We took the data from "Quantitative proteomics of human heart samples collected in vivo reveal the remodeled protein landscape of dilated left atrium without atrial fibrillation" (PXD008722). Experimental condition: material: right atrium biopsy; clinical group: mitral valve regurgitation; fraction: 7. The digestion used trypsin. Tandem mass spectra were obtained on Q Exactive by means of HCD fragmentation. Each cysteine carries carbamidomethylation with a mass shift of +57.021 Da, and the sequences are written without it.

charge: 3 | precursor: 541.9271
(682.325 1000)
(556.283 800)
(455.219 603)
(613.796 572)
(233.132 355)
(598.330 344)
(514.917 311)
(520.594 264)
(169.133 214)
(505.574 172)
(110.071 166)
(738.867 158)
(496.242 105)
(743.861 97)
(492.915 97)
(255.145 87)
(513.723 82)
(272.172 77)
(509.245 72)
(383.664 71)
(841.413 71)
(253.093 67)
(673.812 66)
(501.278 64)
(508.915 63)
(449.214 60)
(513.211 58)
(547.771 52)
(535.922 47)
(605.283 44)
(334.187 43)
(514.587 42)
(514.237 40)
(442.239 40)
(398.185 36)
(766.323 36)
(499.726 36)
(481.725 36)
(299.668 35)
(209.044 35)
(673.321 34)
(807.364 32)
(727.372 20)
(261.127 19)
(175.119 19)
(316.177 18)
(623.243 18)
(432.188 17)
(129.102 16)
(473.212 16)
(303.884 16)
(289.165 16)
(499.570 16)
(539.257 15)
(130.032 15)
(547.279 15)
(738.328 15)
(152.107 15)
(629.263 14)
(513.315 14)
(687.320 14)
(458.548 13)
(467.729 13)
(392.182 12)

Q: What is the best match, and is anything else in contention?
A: M(+15.99)LHDNRNEPTQPR
Match confidence: 0.99

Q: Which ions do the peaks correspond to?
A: 175.119: y1, 272.172: y2, 501.278: y4, 598.330: y5, 299.668: y5++, 727.372: y6, 841.413: y7, 556.283: y9++, 613.796: y10++, 682.325: y11++, 455.219: y11+++, 738.867: y12++, 492.915: y12+++, 261.127: b2, 398.185: b3, 513.211: b4, 392.182: b6++, 513.723: b8++, 255.145: y2-NH3, 547.279: y9-H2O++, 547.771: y9-NH3++, 605.283: y10-NH3++, 673.321: y11-H2O++, 673.812: y11-NH3++, 334.187: b3-CH4SO, 449.214: b4-CH4SO, 766.323: b6-NH3, 383.664: b6-NH3++, 233.132: a2, 520.594: precursor-CH4SO+++, 535.922: precursor-H2O+++, 253.093: internal-HD, 514.237: internal-NRNE, 110.071: imm H